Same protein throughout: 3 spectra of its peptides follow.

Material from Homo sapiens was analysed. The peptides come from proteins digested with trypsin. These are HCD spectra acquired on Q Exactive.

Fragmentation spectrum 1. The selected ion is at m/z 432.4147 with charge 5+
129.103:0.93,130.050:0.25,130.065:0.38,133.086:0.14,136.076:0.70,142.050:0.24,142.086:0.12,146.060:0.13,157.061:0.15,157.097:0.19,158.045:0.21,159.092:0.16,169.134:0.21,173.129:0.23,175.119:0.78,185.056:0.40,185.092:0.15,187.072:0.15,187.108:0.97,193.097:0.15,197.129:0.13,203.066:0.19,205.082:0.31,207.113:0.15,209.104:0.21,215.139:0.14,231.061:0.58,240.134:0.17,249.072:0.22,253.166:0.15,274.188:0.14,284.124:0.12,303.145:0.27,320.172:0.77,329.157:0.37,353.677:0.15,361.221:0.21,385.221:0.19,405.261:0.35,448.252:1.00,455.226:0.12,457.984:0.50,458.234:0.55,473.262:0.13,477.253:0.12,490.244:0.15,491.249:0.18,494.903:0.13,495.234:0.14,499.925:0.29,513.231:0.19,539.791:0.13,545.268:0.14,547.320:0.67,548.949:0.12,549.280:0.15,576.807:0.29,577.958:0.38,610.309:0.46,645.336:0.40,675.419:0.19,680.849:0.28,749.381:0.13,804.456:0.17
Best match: DDVPSFHAHGYQEKVSSVR (confident, 99%)
Peak assignments:
mz,ion
136.076,imm Y
175.119,y1
203.066,a2
231.061,b2
274.188,y2
361.221,y3
448.252,y4
499.925,y13+++
547.320,y5
548.949,y14+++
549.280,y14+++ isotope
576.807,y10++
577.958,y15+++
610.309,y16+++
645.336,y11++
675.419,y6
680.849,y12++
749.381,y13++
804.456,y7

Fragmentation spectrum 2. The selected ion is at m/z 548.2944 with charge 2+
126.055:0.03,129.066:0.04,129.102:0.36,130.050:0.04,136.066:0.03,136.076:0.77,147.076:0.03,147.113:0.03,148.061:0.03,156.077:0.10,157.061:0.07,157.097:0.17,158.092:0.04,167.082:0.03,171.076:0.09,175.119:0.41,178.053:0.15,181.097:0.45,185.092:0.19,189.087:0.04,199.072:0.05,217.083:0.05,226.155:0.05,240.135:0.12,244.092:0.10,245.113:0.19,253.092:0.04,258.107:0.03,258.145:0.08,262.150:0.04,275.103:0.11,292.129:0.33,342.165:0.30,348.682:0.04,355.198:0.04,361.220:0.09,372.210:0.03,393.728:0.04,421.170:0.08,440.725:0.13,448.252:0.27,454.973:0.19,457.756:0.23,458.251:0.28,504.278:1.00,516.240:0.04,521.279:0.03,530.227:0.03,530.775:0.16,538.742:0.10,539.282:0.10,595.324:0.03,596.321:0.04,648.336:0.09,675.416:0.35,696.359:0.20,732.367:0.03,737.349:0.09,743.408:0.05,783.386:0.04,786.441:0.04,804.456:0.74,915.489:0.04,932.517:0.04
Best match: YQEKVSSVR (confident, 99%)
Peak assignments:
mz,ion
136.076,imm Y
158.092,y1-NH3
175.119,y1
240.135,int EK-H2O
258.107,int QE
258.145,int EK
275.103,b2-NH3
292.129,b2
361.220,y3
393.728,y7-H2O++
421.170,b3
448.252,y4
457.756,y8-H2O++
458.251,y8-NH3++
648.336,b5
675.416,y6
786.441,y7-H2O
804.456,y7
915.489,y8-NH3
932.517,y8

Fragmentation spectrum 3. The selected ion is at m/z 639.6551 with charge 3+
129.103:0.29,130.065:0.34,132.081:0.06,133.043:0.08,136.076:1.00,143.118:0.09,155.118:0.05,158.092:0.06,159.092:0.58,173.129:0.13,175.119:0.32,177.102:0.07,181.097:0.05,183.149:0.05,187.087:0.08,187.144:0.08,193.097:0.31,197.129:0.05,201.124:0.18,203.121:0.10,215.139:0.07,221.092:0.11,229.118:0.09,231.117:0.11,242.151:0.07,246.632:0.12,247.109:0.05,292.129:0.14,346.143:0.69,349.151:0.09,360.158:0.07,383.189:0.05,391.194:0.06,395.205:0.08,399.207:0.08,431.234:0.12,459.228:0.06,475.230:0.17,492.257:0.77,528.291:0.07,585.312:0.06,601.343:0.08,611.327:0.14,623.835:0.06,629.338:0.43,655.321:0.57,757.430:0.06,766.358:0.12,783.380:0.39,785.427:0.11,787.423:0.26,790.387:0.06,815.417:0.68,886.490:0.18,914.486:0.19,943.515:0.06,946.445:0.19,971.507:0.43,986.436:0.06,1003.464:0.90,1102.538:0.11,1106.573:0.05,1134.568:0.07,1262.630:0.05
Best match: RVQSGTWVGYQYPGYR (confident, 99%)
Peak assignments:
mz,ion
136.076,imm Y
158.092,y1-NH3
159.092,imm W
175.119,y1
193.097,int GY-CO
221.092,int GY
246.632,y4++
292.129,int YQ
349.151,int GYQ
395.205,y3
399.207,b7-H2O++
475.230,y4-NH3
492.257,y4
528.291,b5
601.343,a6
611.327,b6-H2O
629.338,b6
655.321,y5
766.358,y6-NH3
783.380,y6
787.423,a7
790.387,b14++
815.417,b7
886.490,a8
914.486,b8
943.515,a9
946.445,y7
971.507,b9
986.436,y8-NH3
1003.464,y8
1102.538,y9
1106.573,a10
1134.568,b10
1262.630,b11

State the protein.
Beta-crystallin B2 (CRYBB2, P43320).

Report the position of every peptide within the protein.
DDVPSFHAHGYQEKVSSVR (127-145), YQEKVSSVR (137-145), RVQSGTWVGYQYPGYR (145-160).

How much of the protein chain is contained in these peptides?
The covered part amounts to 34 of 205 residues (17%).